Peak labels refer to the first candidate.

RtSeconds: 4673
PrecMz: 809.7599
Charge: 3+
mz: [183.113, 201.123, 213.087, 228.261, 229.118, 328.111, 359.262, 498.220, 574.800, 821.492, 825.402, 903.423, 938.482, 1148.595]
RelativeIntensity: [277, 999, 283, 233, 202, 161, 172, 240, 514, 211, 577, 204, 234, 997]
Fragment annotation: a(2) 201.12, internal-PD 213.09, b(2) 229.12, internal-PDD 328.11, y(3) 359.26, internal-PDLGD 498.22, y(10)^2+ 574.80, y(7) 821.49, b(9) 938.48, y(10) 1148.60
Interpretation: EVPDLGDIVDLLPDDPDHILVK (possible)

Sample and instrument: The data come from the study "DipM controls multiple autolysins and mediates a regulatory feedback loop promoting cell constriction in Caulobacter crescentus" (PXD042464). The specimen is from Caulobacter vibrioides. Recorded for this sample: strain: NA1000 derivative; material: cells; extract: anti-FLAG co-immunoprecipitation after formaldehyde crosslinking. Protein digestion was performed with trypsin. The fragmentation method was HCD, and the measurements were made on Q Exactive Plus.